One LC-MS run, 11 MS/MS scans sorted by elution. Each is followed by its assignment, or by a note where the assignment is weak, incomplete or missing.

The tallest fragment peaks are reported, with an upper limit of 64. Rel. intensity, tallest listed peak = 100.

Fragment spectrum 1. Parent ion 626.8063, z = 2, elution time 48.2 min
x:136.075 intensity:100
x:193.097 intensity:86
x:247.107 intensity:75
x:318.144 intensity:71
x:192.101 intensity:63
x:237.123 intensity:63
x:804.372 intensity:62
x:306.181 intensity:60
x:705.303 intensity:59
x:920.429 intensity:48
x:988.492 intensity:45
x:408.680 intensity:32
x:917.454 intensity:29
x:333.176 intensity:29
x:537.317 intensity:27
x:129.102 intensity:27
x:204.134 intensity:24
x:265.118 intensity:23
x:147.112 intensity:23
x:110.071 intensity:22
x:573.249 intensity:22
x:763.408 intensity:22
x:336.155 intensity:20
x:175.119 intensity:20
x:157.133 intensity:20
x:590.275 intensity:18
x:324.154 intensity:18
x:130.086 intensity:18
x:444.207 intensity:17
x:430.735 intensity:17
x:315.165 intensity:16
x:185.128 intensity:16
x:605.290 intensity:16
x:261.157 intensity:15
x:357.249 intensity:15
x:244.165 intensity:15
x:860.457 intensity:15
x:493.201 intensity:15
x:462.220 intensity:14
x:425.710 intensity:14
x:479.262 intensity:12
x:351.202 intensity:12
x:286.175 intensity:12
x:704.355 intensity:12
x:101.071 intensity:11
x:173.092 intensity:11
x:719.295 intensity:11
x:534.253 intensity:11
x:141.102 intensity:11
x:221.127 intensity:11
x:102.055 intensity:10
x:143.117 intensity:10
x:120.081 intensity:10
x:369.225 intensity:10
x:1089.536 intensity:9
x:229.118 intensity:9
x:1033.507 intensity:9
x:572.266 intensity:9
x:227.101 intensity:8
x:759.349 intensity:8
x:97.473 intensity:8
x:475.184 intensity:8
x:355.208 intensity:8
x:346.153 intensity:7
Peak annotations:
- 147.112: y1 +K
- 333.176: y2 +E(+57.02)
- 462.220: y3 +E
- 590.275: y4 +Q
- 705.303: y5 +D
- 804.372: y6 +V
- 917.454: y7 +L
- 988.492: y8 +A
- 1089.536: y9 +T
- 265.118: b2 +YT
- 336.155: b3 +A
- 920.429: b8
- 129.102: y1-H2O
- 130.086: y1-NH3
- 315.165: y2-H2O
- 444.207: y3-H2O
- 572.266: y4-H2O
- 573.249: y4-NH3
- 247.107: b2-H2O
- 318.144: b3-H2O
- 237.123: a2
- 157.133: int AL-CO
- 173.092: int TA
- 185.128: int AL
- 286.175: int TAL
- 101.071: Imm-Q
- 102.055: Imm-E
- 136.075: Imm-Y
Candidate peptides:
- YTALVDQEE(+57.02)K	fair, 75%

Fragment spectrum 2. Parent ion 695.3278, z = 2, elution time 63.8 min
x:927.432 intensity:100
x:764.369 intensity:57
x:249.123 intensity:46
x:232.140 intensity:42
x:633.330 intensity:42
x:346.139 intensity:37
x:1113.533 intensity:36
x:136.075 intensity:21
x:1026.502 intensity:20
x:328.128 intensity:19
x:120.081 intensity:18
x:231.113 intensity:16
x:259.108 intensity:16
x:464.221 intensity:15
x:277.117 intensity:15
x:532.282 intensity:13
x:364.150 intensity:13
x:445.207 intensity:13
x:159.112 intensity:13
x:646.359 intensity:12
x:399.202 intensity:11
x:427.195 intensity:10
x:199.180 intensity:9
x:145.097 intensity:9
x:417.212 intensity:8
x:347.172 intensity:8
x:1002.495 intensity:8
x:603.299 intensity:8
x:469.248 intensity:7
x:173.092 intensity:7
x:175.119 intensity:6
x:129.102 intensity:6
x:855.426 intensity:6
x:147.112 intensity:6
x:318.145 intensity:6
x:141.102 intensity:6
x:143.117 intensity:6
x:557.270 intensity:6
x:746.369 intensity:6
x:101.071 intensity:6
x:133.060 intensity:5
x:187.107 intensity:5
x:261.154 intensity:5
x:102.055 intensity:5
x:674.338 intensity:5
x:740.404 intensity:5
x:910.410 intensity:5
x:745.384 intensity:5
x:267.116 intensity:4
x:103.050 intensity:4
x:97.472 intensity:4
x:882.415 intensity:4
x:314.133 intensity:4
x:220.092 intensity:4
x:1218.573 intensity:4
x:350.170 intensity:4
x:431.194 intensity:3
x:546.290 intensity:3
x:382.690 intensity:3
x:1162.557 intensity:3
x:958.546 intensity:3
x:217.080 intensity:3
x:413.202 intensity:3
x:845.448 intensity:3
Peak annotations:
- 175.119: y1 +R
- 232.140: y2 +G
- 532.282: y4 +K(+57.02)D
- 633.330: y5 +T
- 764.369: y6 +M
- 382.690: y6 2+
- 927.432: y7 +Y
- 464.221: y7 2+
- 1026.502: y8 +V
- 1113.533: y9 +S
- 557.270: y9 2+
- 277.117: b2 +EF
- 364.150: b3 +S
- 910.410: y7-NH3
- 259.108: b2-H2O
- 346.139: b3-H2O
- 445.207: b4-H2O
- 102.055: a1
- 249.123: a2
- 159.112: int SV-CO
- 187.107: int SV
- 350.170: int SVY
- 120.081: Imm-F
- 136.075: Imm-Y
Candidate peptides:
- EFSVYMTK(+57.02)DGR	fair, 75%

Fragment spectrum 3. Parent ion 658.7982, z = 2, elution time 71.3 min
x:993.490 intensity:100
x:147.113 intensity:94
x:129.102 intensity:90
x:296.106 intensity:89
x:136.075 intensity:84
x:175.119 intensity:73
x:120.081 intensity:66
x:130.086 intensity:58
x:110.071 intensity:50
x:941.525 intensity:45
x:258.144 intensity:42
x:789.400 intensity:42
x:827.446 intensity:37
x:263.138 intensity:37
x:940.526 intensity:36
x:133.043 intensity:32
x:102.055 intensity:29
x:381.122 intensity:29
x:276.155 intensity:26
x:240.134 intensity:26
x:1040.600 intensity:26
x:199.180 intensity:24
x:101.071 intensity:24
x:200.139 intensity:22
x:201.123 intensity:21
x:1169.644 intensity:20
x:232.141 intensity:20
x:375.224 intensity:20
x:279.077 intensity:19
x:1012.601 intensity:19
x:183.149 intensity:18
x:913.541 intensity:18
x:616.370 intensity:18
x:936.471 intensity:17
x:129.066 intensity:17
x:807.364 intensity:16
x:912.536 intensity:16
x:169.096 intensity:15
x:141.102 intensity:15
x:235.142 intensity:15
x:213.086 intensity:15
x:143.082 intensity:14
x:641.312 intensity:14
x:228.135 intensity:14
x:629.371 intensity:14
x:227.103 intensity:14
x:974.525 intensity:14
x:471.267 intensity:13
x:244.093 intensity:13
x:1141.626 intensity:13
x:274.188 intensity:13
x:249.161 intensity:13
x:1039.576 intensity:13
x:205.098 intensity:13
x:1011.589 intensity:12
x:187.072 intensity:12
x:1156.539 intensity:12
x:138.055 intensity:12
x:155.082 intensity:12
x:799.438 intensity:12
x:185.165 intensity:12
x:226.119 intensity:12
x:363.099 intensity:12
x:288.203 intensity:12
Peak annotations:
- 175.119: y1 +R
- 274.188: y2 +V
- 629.371: y5 +QQV
- 789.400: y6 +C(+57.02)
- 936.471: y7 +F
- 993.490: y8 +G
- 381.122: b3 +C(+57.02)YG
- 133.043: a1
- 296.106: a2
- 101.071: Imm-Q
- 120.081: Imm-F
- 136.075: Imm-Y
Candidate peptides:
- C(+57.02)YGFC(+57.02)QQVVR	firm, 99%
Formula: C56H85N17O16S2
Precursor error: +1.3 ppm

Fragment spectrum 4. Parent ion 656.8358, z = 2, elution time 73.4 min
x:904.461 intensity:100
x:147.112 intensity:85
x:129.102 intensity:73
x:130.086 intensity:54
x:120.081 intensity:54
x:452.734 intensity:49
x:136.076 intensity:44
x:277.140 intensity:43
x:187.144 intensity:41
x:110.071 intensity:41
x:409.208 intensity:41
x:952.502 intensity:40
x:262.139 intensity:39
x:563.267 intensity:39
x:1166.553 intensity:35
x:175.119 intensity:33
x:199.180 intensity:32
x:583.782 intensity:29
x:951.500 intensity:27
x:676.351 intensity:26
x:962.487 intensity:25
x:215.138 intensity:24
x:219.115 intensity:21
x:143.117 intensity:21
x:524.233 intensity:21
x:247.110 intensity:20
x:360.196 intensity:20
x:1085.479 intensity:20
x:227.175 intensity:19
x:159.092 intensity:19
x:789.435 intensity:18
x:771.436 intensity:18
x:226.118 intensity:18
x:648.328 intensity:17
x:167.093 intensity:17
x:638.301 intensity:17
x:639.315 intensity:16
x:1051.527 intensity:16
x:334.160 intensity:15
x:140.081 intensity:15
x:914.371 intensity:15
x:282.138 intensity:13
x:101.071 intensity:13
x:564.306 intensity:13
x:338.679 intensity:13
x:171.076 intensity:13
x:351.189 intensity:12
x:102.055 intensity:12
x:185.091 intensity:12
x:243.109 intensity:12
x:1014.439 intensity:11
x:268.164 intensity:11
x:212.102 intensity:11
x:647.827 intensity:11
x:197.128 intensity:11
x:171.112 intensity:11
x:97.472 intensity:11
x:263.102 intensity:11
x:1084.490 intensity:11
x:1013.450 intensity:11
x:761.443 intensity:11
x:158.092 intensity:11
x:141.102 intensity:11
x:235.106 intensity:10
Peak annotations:
- 147.112: y1 +K
- 262.139: y2 +D
- 409.208: y3 +F
- 524.233: y4 +D
- 962.487: y8
- 351.189: b2 +H(+57.02)R
- 563.267: b4 +PD
- 676.351: b5 +L
- 338.679: b5 2+
- 789.435: b6 +I
- 904.461: b7 +D
- 452.734: b7 2+
- 1051.527: b8 +F
- 1166.553: b9 +D
- 583.782: b9 2+
- 129.102: y1-H2O
- 130.086: y1-NH3
- 334.160: b2-NH3
- 167.093: a1
- 761.443: a6
- 647.827: parent-H2O 2+
- 199.180: int LI-CO
- 227.175: int LI
- 235.106: int DF-CO
- 263.102: int DF
- 110.071: Imm-H
- 120.081: Imm-F
- 648.328: parent-H2O 2+ isotope
Candidate peptides:
- H(+57.02)RPDLIDFDK	tentative, 50%
- (+57.02)-HRPDLIDFDK	speculative, 25%
The peaks do not settle the modification site.

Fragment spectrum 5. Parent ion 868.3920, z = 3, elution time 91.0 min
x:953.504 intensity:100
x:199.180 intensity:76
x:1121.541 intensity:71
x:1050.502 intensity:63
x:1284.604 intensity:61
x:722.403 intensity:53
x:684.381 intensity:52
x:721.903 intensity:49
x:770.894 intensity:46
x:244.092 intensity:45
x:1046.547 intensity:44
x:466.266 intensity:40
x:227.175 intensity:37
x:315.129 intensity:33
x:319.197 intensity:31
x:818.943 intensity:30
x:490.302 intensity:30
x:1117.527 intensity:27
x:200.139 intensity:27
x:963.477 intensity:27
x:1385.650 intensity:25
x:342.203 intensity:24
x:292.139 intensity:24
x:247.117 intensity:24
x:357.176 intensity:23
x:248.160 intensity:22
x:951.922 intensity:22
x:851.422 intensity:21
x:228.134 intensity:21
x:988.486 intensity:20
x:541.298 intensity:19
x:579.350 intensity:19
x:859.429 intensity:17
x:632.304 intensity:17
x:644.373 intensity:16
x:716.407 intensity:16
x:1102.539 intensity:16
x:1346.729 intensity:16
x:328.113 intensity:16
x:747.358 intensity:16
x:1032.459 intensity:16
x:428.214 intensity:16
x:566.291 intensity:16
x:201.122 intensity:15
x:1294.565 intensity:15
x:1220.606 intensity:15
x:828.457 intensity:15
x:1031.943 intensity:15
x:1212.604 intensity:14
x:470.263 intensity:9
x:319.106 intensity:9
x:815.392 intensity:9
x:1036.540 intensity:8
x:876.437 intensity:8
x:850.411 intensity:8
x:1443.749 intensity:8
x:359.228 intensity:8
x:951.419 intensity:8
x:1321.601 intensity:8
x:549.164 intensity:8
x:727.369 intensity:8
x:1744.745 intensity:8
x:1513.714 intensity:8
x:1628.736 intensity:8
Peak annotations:
- 248.160: y2 +TK
- 319.197: y3 +A
- 466.266: y4 +F
- 579.350: y5 +L
- 716.407: y6 +H
- 876.437: y7 +C(+57.02)
- 963.477: y8 +S
- 1050.502: y9 +S
- 1121.541: y10 +A
- 1284.604: y11 +Y
- 1385.650: y12 +T
- 1513.714: y13 +Q
- 1628.736: y14 +N(+0.98)
- 951.419: y17 2+ +GTD
- 227.175: b2 +IL
- 342.203: b3 +D
- 470.263: b4 +Q
- 541.298: b5 +A
- 199.180: a2
- 315.129: int DQA
- 319.106: int C(+57.02)GT
- 357.176: int LDQ
- 428.214: int LDQA
- 951.922: y17 2+ isotope
Candidate peptides:
- ILDQAC(+57.02)GTDN(+0.98)QTYASSC(+57.02)HLFATK selected as M+1	good, 85%
Formula: C109H168N30O40S2

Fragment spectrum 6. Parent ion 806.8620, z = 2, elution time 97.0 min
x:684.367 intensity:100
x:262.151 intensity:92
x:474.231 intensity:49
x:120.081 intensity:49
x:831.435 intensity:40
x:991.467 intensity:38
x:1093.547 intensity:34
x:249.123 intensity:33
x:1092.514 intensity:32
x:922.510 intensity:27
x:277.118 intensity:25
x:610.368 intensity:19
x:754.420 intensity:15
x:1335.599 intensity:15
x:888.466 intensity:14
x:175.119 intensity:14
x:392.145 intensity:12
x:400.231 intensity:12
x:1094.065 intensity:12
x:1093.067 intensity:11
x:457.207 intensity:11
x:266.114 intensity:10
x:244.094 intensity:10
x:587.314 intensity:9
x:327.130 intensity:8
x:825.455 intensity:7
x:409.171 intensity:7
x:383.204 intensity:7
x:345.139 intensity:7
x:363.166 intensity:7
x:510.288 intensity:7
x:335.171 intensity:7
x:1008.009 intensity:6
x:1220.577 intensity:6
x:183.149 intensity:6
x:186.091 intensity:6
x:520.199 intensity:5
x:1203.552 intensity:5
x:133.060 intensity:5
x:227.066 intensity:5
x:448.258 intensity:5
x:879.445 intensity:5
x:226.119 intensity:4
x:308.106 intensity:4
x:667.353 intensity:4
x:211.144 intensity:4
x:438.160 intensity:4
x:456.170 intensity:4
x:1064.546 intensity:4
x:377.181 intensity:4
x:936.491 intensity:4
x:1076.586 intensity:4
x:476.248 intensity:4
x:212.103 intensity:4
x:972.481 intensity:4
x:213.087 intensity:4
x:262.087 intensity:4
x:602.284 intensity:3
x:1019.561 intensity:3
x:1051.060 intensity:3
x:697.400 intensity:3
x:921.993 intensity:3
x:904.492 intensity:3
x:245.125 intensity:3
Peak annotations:
- 175.119: y1 +R
- 262.151: y2 +S
- 377.181: y3 +D
- 474.231: y4 +P
- 587.314: y5 +L
- 684.367: y6 +P
- 831.435: y7 +F
- 991.467: y8 +C(+57.02)
- 1092.514: y9 +T
- 1220.577: y10 +Q
- 1335.599: y11 +N(+0.98)
- 277.118: b2 +FE
- 392.145: b3 +N(+0.98)
- 520.199: b4 +Q
- 245.125: y2-NH3
- 457.207: y4-NH3
- 1203.552: y10-NH3
- 249.123: a2
- 183.149: int PL-CO
- 211.144: int PL
- 213.087: int PD
- 244.094: int N(+0.98)Q
- 262.087: int TC(+57.02)
- 308.106: int C(+57.02)F
- 327.130: int N(+0.98)QT-H2O
- 345.139: int N(+0.98)QT
- 120.081: Imm-F
Candidate peptides:
- FEN(+0.98)QTC(+57.02)FPLPDSR selected as M+1	good, 90%
Formula: C70H102N18O24S

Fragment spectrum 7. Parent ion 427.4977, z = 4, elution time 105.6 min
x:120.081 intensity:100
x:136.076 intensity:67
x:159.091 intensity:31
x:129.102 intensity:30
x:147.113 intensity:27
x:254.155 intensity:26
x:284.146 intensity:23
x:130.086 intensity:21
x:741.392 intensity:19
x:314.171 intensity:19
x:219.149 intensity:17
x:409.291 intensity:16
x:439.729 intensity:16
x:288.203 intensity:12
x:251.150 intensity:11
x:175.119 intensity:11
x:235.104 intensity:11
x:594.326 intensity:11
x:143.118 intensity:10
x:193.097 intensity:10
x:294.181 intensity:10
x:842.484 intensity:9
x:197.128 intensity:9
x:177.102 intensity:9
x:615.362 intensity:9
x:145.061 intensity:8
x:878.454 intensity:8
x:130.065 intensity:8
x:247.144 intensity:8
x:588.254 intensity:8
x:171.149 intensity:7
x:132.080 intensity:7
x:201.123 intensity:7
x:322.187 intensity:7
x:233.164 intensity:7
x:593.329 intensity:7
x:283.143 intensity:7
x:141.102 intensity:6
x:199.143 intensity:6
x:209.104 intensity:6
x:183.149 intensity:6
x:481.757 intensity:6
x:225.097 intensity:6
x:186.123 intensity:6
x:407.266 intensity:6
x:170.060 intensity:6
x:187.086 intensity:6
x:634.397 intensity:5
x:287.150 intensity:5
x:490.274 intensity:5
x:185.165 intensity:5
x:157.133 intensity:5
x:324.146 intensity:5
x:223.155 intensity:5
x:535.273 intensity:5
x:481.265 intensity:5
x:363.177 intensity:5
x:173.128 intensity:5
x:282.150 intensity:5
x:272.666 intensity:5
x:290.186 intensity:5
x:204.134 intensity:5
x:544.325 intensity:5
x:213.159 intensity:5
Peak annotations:
- 147.113: y1 +K
- 294.181: y2 +F
- 407.266: y3 +L
- 204.134: y3 2+
- 544.325: y4 +H
- 272.666: y4 2+
- 615.362: y5 +A
- 842.484: y8 +GGI
- 225.097: b2 +HS
- 490.274: b10 2+
- 129.102: y1-H2O
- 130.086: y1-NH3
- 282.150: b5-NH3 2+
- 481.265: b10-H2O 2+
- 481.757: b10-NH3 2+
- 322.187: int IAH
- 120.081: Imm-F
Candidate peptides:
- HSAVK(+57.02)ALTGGIAHLFK	speculative, 35%
- (+57.02)-HSAVKALTGGIAHLFK	speculative, 30%
- H(+57.02)SAVKALTGGIAHLFK	speculative, 5%
The peaks do not settle the modification site.

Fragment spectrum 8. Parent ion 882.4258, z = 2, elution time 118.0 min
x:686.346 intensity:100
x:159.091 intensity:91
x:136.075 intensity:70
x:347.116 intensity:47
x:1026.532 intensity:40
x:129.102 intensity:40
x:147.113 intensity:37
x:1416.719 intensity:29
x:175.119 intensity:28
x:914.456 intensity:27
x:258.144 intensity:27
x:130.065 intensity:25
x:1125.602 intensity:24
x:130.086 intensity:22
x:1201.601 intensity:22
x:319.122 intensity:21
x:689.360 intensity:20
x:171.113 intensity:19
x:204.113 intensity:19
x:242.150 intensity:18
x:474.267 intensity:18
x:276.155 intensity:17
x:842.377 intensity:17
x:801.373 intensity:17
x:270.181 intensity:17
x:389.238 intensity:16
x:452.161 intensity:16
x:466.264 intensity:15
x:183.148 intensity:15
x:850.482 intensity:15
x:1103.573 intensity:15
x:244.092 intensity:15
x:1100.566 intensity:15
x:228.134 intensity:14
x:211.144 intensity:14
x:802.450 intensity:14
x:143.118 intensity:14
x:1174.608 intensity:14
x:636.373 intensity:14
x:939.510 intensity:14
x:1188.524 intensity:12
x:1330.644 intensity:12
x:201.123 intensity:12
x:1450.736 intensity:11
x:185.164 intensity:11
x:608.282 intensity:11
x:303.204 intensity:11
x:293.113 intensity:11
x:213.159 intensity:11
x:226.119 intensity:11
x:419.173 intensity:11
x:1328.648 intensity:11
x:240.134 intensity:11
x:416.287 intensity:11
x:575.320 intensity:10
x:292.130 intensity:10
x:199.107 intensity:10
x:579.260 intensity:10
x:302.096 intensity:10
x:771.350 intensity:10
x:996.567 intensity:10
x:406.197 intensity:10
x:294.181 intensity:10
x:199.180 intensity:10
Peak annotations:
- 147.113: y1 +K
- 276.155: y2 +E
- 389.238: y3 +L
- 575.320: y4 +W
- 689.360: y5 +N
- 802.450: y6 +L
- 939.510: y7 +H
- 1026.532: y8 +S
- 1125.602: y9 +V
- 1416.719: y11 +YQ
- 347.116: b2 +WC(+57.02)
- 1188.524: b9
- 129.102: y1-H2O
- 130.086: y1-NH3
- 258.144: y2-H2O
- 319.122: a2
- 452.161: int C(+57.02)YQ
- 136.075: Imm-Y
- 159.091: Imm-W
Candidate peptides:
- WC(+57.02)YQVSHLNWLEK selected as M+1	firm, 99%
Formula: C82H115N21O21S

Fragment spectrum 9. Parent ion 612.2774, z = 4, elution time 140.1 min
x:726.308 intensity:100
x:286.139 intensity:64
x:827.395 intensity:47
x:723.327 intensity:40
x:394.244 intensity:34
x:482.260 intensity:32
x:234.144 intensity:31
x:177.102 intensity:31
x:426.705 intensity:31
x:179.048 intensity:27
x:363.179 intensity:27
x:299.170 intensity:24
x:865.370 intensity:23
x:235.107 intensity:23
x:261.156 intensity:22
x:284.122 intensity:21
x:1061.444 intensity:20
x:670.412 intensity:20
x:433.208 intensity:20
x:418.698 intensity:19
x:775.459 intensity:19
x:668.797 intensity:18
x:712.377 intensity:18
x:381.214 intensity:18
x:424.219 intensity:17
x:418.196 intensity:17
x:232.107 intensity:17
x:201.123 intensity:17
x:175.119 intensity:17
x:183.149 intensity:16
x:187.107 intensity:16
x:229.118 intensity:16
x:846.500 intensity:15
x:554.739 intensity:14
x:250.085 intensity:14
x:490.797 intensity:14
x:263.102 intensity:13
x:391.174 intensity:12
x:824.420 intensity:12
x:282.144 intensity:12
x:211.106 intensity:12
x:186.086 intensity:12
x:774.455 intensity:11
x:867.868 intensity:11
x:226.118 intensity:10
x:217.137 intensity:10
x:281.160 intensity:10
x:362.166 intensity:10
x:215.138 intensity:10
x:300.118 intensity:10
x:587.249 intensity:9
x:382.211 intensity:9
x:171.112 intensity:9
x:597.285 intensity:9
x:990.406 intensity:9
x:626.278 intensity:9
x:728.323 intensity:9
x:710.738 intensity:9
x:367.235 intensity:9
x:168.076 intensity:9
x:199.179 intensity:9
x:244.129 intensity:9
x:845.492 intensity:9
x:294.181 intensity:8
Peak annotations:
- 234.144: y2 +SK
- 381.214: y3 +F
- 482.260: y4 +T
- 712.377: y6 +VM
- 827.395: y7 +D
- 391.174: b2 +(+57.02)-FW
- 728.323: b5 +AHE
- 865.370: b6 +H
- 554.739: b8 2+ +WG
- 668.797: b10 2+ +LD
- 726.308: b11 2+ +D
- 867.868: b14 2+ +PAD
- 177.102: a1
- 363.179: a2
- 284.122: int DPA
- 286.139: int GLD
Candidate peptides:
- (+57.02)-FWAHEHWGLDDPADVMTFSK	tentative, 60%
- FWAH(+57.02)EHWGLDDPADVMTFSK	speculative, 5%
The peaks do not settle the modification site.

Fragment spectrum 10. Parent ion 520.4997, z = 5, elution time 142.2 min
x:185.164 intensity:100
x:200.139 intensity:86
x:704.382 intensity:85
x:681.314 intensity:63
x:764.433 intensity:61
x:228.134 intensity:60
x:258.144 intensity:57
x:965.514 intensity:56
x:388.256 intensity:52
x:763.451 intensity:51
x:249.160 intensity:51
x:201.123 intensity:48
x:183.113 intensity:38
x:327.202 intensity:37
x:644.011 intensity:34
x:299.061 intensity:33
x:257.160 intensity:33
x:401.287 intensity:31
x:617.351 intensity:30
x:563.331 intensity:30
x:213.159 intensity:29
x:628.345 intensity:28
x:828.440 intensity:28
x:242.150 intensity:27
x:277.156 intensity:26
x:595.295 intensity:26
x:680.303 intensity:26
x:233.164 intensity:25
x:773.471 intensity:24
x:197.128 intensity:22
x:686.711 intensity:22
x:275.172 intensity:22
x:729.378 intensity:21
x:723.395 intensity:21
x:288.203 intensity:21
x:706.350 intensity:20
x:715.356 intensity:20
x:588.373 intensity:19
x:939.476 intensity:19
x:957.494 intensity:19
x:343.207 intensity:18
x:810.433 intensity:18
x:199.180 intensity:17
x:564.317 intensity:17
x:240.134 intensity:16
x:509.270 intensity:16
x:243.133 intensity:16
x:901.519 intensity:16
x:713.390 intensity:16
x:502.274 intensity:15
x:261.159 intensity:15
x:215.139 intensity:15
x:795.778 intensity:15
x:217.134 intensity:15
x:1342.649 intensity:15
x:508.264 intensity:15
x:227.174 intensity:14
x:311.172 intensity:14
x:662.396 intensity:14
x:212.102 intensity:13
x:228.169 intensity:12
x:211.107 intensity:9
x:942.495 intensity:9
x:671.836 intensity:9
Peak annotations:
- 275.172: y2 +QK
- 388.256: y3 +L
- 588.373: y5 +SI
- 713.390: y11 2+
- 810.433: y13 2+ +GH
- 965.514: y16 2+ +PNV
- 644.011: y16 3+
- 686.711: y17 3+ +K
- 213.159: b2 +VL
- 327.202: b3 +N
- 257.160: y2-H2O
- 258.144: y2-NH3
- 704.382: y11-H2O 2+
- 185.164: a2
- 311.172: int PNV
Candidate peptides:
- VLNIVKPNVGHFRELYESILQK selected as M+2	good, 90%
Formula: C120H194N32O32

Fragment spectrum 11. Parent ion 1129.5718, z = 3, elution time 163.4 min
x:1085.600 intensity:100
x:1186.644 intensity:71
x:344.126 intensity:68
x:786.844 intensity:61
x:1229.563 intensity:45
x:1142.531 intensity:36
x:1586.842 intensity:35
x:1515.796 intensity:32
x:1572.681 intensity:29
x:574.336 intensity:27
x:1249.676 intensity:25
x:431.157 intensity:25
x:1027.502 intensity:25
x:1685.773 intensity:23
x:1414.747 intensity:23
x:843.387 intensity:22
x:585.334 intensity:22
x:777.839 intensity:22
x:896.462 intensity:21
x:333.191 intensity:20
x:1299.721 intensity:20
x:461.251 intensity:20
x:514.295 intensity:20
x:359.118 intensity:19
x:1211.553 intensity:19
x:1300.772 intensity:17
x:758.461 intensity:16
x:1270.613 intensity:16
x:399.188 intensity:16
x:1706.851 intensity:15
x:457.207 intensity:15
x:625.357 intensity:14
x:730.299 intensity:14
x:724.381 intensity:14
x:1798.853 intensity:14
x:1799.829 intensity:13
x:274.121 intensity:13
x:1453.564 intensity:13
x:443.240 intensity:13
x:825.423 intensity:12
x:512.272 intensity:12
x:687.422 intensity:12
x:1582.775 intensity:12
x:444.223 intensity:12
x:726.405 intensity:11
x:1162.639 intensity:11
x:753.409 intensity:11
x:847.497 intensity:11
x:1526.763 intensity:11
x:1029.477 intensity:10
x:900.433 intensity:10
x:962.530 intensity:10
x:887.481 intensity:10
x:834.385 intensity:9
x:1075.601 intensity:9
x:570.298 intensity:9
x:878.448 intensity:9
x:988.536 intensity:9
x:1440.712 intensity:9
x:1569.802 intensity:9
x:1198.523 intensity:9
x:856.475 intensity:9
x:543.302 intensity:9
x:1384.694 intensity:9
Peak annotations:
- 333.191: y2 +WK
- 461.251: y3 +Q
- 574.336: y4 +L
- 687.422: y5 +L
- 758.461: y6 +A
- 988.536: y8 +TE
- 1085.600: y9 +P
- 543.302: y9 2+
- 1186.644: y10 +T
- 1299.721: y11 +I
- 1414.747: y12 +N(+0.98)
- 1515.796: y13 +T
- 1586.842: y14 +A
- 274.121: b2 +IC(+57.02)
- 724.381: b6
- 825.423: b7 +T
- 896.462: b8 +A
- 1027.502: b9 +M
- 1142.531: b10 +D
- 1229.563: b11 +S
- 1572.681: b14 +PMD
- 786.844: b14 2+
- 1685.773: b15 +L
- 843.387: b15 2+
- 1798.853: b16 +I
- 1526.763: b28 2+
- 443.240: y3-H2O
- 444.223: y3-NH3
- 1569.802: y14-NH3
- 1440.712: y26-NH3 2+
- 878.448: b8-H2O
- 1211.553: b11-H2O
- 777.839: b14-H2O 2+
- 834.385: b15-H2O 2+
- 344.126: int PMD
- 399.188: int PTEA
- 431.157: int MDSP
- 457.207: int PMDL
- 512.272: int PTEAL
- 570.298: int PMDLI
- 625.357: int PTEALL
Candidate peptides:
- IC(+57.02)TLVHTAMDSPMDLIATN(+0.98)ITPTEALLQWK selected as M+2	good, 90%
Formula: C149H242N36O47S3

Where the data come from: Source organism: Mus musculus. Conditions of this sample: genotype: wild type. Digestion: trypsin. Instrument: Q Exactive Plus; fragmentation: HCD.